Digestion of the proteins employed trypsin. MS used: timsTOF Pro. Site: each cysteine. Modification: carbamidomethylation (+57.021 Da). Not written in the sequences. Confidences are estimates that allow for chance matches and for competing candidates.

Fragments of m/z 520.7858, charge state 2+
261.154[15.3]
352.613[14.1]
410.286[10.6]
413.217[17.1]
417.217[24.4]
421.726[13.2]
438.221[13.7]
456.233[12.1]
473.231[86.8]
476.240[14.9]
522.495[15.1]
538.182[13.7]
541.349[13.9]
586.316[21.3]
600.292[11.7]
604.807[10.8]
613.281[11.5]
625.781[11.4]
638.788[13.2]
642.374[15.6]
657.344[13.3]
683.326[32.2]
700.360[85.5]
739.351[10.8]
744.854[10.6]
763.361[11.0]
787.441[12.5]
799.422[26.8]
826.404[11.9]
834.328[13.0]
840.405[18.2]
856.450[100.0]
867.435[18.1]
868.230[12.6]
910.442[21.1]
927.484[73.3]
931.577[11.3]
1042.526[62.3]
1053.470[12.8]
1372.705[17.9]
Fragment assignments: 856.450 y8, 473.231 y4, 700.360 y6, 927.484 y9, 683.326 y6-NH3, 799.422 y7, 586.316 y5, 261.154 y2
Top hit: IAGVNIPDNK
Match probability: 99%
PTMs: none
Formula: C45H77N13O15
Mass error: -8.8 ppm
Intensity explained: 47%
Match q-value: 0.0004
Neutral mass: 1039.557 Da